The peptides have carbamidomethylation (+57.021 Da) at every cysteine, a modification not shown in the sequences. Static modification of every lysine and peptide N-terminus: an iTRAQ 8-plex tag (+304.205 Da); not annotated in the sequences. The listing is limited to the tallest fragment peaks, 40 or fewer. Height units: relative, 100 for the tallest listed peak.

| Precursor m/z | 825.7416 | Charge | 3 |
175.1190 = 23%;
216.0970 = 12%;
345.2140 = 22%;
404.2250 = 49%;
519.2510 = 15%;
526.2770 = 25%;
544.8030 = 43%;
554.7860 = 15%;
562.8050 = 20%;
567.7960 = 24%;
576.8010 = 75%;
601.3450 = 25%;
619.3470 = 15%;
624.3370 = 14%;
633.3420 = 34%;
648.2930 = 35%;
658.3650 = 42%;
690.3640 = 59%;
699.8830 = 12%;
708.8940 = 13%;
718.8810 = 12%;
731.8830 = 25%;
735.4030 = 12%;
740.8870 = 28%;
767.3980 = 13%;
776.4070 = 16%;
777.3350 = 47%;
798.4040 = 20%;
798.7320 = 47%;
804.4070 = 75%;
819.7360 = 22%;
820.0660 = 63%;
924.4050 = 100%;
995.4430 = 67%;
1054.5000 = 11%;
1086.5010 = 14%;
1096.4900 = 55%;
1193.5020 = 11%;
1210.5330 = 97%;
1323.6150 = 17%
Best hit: IRDTM(+15.99)NTLNTAFEEDTQR (prob. 0.99)
Modifications: oxidation on M5
Chemical formula: C95[13C]7H167N30[15N]O38S
Calculated mass: 2474.2014 Da
Precursor mass error: +0.6 ppm
Intensity explained: 77%
Backbone bonds with an ion: 12 of 17
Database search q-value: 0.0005
From protein: Uncharacterized protein (PHATRDRAFT_33928, B7FU92)
Protein positions: 135-152
Observed mass: 2474.203 Da
Fragment assignments: 175.1190 -> y1 | 404.2250 -> y3 | 519.2510 -> y4 | 648.2930 -> y5 | 777.3350 -> y6 | 924.4050 -> y7 | 995.4430 -> y8 | 1096.4900 -> y9 | 1210.5330 -> y10 | 1323.6150 -> y11 | 345.2140 -> b3^2 | 526.2770 -> b6^2 | 576.8010 -> b7^2 | 633.3420 -> b8^2 | 690.3640 -> b9^2 | 740.8870 -> b10^2 | 776.4070 -> b11^2 | 1193.5020 -> y10-NH3 | 567.7960 -> b7-H2O^2 | 624.3370 -> b8-H2O^2 | 731.8830 -> b10-H2O^2 | 767.3980 -> b11-H2O^2 | 804.4070 -> parent-CH4SO^3 | 819.7360 -> parent-H2O^3 | 820.0660 -> parent-NH3^3 | 216.0970 -> internal NT

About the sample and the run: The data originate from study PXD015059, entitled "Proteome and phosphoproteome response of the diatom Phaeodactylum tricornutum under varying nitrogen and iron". This one is from Phaeodactylum tricornutum. Conditions of this sample: material: cells. Digestion was done with trypsin. Which instrument? LTQ Orbitrap Velos.